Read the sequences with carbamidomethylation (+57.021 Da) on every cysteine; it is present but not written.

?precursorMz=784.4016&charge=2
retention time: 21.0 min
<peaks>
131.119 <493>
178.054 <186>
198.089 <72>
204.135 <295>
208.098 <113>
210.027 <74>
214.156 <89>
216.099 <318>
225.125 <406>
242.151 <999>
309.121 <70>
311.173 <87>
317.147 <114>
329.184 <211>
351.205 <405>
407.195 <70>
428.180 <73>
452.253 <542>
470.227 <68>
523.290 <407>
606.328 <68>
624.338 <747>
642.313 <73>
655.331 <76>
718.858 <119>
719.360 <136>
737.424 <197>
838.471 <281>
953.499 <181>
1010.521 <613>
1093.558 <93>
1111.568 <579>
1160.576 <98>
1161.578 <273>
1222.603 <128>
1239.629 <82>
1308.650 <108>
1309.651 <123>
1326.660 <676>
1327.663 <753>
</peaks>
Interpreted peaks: none made
Candidate sequences: unidentified

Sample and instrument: In terms of species, the sample is from Candidatus Kuenenia stuttgartensis. The sample: run type: fraction series; strain: CSTR1; material: cell extract; extract: size exclusion fraction F4 (0.5 mL); fraction: F4. Proteins were subjected to digestion with trypsin. For these measurements the instrument was Orbitrap Fusion and fragmentation was done by HCD.